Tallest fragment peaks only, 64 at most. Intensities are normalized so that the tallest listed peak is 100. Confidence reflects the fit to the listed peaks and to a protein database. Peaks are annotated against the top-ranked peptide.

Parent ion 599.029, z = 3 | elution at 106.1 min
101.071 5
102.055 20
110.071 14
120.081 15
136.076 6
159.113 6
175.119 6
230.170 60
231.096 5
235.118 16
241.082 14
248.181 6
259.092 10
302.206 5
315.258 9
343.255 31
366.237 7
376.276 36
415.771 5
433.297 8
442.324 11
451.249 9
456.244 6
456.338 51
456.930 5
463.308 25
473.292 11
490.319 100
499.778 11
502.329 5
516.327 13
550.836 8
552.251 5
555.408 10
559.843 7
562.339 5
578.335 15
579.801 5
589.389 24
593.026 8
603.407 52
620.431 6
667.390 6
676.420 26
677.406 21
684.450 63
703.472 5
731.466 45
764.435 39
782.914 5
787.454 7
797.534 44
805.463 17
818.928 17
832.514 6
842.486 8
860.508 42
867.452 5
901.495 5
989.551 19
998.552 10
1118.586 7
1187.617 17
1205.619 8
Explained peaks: 376.28 y1+ +K(+229.16) | 463.31 y2+ +S | 578.34 y3+ +N(+0.98) | 677.41 y4+ +V | 764.44 y5+ +S | 901.50 y6+ +H | 451.25 y6++ | 998.55 y7+ +P | 499.78 y7++ | 343.26 b1+ +(+229.16)-I | 442.32 b2+ +V | 555.41 b3+ +L | 684.45 b4+ +E | 797.53 b5+ +L | 516.33 b7++ +PH | 559.84 b8++ +S | 550.84 b8-H2O++ | 315.26 a1+ | 593.03 precursor-H2O+++ | 102.06 immonium E | 110.07 immonium H | 230.17 intact tag
Rank 1: (+229.16)-IVLELPHSVN(+0.98)SK(+229.16)
Confidence: 0.99
PTMs: a TMT 6/10/11-plex tag on the N-terminus, deamidation on N10 and a TMT 6/10/11-plex tag on K12
Intensity explained: 43%
Bonds covered: 11 of 11
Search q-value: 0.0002
From protein: Enoyl reductase (ER) domain-containing protein (ZADH2, A0ABI7X6C7)
Location: 365-376
Observed mass: 1794.065 Da

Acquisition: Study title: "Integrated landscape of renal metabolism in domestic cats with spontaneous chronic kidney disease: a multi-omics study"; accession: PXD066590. The sample comes from Felis catus. The proteins underwent trypsin digestion. MS instrument: Orbitrap Fusion Lumos.